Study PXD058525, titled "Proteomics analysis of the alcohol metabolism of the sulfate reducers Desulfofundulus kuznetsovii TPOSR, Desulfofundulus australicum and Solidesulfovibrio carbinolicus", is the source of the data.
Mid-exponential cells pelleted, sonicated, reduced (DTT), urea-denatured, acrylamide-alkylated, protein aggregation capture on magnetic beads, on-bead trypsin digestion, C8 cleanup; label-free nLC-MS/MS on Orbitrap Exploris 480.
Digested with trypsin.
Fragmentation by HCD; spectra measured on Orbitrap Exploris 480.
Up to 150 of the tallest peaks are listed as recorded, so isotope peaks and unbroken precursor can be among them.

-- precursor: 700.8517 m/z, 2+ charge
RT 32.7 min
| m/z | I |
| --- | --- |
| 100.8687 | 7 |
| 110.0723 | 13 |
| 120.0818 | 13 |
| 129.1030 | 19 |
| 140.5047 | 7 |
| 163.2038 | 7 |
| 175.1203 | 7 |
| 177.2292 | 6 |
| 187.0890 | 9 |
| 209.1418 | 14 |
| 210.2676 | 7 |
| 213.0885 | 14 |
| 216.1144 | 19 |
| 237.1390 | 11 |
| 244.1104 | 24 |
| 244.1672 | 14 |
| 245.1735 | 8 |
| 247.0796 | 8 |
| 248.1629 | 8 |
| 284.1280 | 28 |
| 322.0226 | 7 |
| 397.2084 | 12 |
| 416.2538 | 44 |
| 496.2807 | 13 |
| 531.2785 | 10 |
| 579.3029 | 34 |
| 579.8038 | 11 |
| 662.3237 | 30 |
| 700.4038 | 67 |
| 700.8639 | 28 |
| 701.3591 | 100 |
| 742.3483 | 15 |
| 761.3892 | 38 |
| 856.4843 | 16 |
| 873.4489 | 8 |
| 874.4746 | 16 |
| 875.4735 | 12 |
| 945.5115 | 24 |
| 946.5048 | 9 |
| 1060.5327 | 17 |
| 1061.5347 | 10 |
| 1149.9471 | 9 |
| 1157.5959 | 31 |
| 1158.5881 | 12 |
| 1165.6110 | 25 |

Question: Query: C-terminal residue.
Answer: Lysine, i.e. K.

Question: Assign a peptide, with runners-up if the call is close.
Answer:
#1 GWPDALVMDPATK (prob. 0.99)

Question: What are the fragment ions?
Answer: y1-H2O = 129.1030; int(PD) = 213.0885; a2 = 216.1144; b2 = 244.1104; y2 = 248.1629; int(PDA) = 284.1280; int(PDAL) = 397.2084; y4 = 416.2538; int(PDALV) = 496.2807; y5 = 531.2785; y11 2+ = 579.3029; y11 2+ iso1 = 579.8038; y6 = 662.3237; y7 = 761.3892; y8 = 874.4746; y8 iso1 = 875.4735; y9 = 945.5115; y10 = 1060.5327; y10 iso1 = 1061.5347; y11 = 1157.5959

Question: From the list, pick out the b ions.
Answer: b2.

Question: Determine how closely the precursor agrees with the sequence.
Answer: m/z calculated: 700.8476. Resulting error: +5.9 ppm.